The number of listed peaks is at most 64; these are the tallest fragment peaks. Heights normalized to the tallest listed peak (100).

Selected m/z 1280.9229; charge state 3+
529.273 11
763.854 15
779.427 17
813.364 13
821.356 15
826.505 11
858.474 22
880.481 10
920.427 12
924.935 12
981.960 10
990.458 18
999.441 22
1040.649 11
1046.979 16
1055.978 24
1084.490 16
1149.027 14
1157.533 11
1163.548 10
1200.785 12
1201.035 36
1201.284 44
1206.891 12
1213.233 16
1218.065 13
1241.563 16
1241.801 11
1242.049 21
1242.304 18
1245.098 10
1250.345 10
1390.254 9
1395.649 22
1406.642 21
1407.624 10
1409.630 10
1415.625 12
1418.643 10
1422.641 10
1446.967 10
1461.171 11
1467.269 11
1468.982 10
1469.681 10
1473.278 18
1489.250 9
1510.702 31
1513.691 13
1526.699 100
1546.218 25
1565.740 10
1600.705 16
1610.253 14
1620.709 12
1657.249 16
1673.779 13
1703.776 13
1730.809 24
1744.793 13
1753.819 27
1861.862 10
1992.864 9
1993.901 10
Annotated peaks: y7+ at 821.356, y8+ +V at 920.427, y13+ at 1406.642, y16+ +GPI at 1673.779, y17+ +G at 1730.809, y18+ +M at 1861.862, b5+ at 529.273, b14+ at 1395.649, b15+ +M at 1526.699, b15++ at 763.854, b18++ +PPQ at 924.935, b19++ +M at 990.458, b20++ +M at 1055.978, b21++ +G at 1084.490, b24++ +GPI at 1218.065, b29++ at 1461.171, b30++ +V at 1510.702, b31++ +A at 1546.218, b32++ +Q at 1610.253, b17-NH3+ at 1703.776, b20-H2O++ at 1046.979, b35-NH3++ at 1744.793
Top hit: DRVSAPPGSSAQQNMPPQMMGGPIQASAEVAQQGTMW
Reliability: highly likely
Chemical formula: C160H254N48O54S4 | Backbone bonds with an ion: 12 of 36 | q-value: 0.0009 | Protein: AT-rich interactive domain-containing protein 1A (Arid1a, A2BH40) | Species: Mus musculus | Precursor neutral mass: 3839.747 Da | Cleavage: one end was not made by the enzyme | Order not fixed by the main ion series: D1-A5, P6-N14, P16-Q18, G22-I24, Q25-E29, Q33-W37

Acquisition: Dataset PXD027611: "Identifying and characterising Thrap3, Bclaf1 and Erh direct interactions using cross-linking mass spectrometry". Organism(s): Mus musculus. Endogenous BAF complex was immunoprecipitated with an anti-Arid1a antibody from mouse embryonic stem cell nuclear extracts and cross-linked on beads with the MS-cleavable cross-linker DSSO to map protein interaction surfaces. Several independent cross-linking experiments were analysed, revealing cross-links among co-purifying Thrap3, Bclaf1 and Erh. Sample conditions: strain: mouse embryonic stem cells; material: nuclear extract; treatment: DSSO cross-linking; extract: anti-ARID1A immunoprecipitation, high-pH reversed-phase fractionated. Digestion was done with trypsin. How were the spectra acquired? On Orbitrap Fusion Lumos, using CID.